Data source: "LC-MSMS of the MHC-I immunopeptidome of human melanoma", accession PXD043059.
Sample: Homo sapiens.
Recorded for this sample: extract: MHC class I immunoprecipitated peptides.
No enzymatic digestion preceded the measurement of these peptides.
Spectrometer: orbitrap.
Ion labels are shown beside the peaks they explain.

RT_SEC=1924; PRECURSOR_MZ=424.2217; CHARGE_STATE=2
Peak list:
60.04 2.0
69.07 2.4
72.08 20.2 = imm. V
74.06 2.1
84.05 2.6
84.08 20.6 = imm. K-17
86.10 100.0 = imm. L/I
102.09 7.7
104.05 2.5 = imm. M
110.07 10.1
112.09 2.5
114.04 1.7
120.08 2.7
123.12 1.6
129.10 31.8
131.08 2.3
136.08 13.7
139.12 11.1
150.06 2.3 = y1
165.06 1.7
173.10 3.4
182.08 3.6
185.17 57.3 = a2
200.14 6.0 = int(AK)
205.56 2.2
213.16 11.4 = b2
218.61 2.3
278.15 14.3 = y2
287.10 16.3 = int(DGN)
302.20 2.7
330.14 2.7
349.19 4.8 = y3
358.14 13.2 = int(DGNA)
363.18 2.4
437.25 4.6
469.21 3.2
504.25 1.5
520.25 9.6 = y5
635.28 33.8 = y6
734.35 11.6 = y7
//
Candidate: IVDGNAKM (prob. 99%)
PTMs: none
Molecular formula: C35H62N10O12S
Error: +2.2 ppm
Intensity explained: 72%
Backbone bonds with an ion: 6 of 7
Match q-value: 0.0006
Observed mass: 846.429 Da